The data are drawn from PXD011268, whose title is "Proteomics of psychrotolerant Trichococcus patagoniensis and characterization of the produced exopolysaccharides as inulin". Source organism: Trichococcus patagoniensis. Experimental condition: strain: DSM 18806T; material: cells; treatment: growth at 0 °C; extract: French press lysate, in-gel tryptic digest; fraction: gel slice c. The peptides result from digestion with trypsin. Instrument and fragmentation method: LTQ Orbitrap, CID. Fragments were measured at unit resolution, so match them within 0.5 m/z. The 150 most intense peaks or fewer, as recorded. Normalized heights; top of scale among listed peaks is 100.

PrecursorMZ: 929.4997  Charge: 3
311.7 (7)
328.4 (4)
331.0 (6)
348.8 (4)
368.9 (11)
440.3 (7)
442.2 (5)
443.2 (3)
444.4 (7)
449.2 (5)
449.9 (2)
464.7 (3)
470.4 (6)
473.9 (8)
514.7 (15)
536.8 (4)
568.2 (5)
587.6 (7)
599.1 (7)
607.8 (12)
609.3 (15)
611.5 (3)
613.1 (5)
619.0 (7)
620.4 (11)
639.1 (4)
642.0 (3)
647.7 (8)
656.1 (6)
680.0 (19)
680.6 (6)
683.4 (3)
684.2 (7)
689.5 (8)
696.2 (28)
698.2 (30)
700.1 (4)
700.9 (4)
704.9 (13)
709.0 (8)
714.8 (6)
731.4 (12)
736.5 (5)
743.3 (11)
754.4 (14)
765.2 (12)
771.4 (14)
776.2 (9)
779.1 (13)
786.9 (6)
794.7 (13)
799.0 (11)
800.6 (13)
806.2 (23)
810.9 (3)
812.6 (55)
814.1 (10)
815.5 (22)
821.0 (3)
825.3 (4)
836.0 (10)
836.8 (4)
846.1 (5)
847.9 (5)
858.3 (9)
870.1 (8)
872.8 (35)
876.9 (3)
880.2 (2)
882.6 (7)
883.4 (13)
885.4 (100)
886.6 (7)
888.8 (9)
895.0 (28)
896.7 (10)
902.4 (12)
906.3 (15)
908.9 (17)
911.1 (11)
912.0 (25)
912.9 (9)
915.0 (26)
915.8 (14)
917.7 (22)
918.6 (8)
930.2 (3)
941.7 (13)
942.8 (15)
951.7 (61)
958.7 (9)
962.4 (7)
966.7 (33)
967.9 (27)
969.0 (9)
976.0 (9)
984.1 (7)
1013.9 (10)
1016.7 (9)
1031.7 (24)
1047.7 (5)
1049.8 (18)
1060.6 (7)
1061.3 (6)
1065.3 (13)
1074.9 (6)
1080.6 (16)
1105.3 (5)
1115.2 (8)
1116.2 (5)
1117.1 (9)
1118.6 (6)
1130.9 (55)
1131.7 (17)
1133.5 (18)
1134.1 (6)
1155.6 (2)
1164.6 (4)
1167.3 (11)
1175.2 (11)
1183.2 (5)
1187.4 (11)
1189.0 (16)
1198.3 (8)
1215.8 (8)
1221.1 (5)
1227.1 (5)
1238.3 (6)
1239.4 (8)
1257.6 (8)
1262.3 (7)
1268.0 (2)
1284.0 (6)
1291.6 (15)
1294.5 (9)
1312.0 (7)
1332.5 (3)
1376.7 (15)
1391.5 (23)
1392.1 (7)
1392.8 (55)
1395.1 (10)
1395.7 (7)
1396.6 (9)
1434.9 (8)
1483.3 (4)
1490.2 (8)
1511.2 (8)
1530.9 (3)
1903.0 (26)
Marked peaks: y9 at 885.4, y10 at 1016.7, y15^2+ at 810.9, y20^2+ at 1080.6, y21^2+ at 1130.9, y24^3+ at 872.8, b13 at 1395.7, b13^2+ at 698.2, b15^2+ at 812.6, b17^2+ at 951.7, b19^2+ at 1049.8, y8-17 at 771.4, b6-18 at 609.3, y12 or b12 at 1294.5, y9 isotope at 886.6
Best hit: LGEIITPHGTFQTPMFMPVGTLATVK (highly likely, 90%)
Molecular formula: C128H204N30O35S2
Precursor mass error: +8.1 ppm
Bond coverage: 9 of 25
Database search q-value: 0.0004
From protein: Queuine tRNA-ribosyltransferase (tgt, A0A2T5I7Z8)
Location: 32-57
Neutral mass: 2785.477 Da